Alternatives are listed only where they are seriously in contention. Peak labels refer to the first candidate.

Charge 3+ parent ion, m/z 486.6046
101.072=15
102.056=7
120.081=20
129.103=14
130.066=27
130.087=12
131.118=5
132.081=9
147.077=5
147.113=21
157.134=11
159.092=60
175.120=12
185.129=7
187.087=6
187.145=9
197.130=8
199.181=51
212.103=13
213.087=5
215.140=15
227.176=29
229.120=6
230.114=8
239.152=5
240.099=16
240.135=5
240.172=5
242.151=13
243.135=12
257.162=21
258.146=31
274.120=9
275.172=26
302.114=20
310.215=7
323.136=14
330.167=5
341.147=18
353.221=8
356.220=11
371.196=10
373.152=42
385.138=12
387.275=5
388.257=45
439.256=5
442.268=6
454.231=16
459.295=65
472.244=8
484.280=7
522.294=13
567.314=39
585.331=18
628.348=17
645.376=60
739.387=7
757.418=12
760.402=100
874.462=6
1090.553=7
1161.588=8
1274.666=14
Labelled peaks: 760.40 = y6, 459.30 = y4, 159.09 = immonium W, 645.38 = y5, 199.18 = a2, 388.26 = y3, 373.15 = internal DWA, 567.31 = b5-H2O, 258.15 = y2-NH3, 227.18 = b2, 275.17 = y2, 147.11 = y1, 257.16 = y2-H2O, 302.11 = internal DW, 585.33 = b5, 628.35 = y5-NH3, 215.14 = internal TL, 101.07 = immonium Q, 129.10 = y1-H2O, 242.15 = internal LQ, 212.10 = internal QT-H2O, 130.09 = y1-NH3, 243.14 = internal LE, 157.13 = internal AL-CO, 356.22 = b3, 371.20 = internal LEQ, 187.15 = internal TL-CO, 274.12 = internal DW-CO, 472.24 = internal LEQT, 197.13 = internal TL-H2O, 230.11 = internal QT, 484.28 = b4, 185.13 = internal AL, 102.06 = immonium E, 442.27 = y4-NH3, 229.12 = internal LD, 330.17 = internal TLD
Suggested sequence: LLEQTLDWALQK
ID confidence: secure
Theoretical neutral mass: 1456.7926 Da
Error: -0.4 ppm
Bond coverage: 10 of 11
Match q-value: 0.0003
Taxon: Enterobacter cloacae
Neutral mass: 1456.792 Da

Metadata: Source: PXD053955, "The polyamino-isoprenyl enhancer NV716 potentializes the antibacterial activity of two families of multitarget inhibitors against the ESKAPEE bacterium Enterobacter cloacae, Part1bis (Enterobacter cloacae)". The analysed material came from Enterobacter cloacae. Recorded for this sample: strain: ATCC 23355; material: cell lysate; extract: streptavidin enrichment of click-labelled proteins. Digestion of the proteins employed trypsin. Which instrument? Q Exactive Plus. Fragment peaks have been charge-reduced to 1+ wherever their charge could be determined.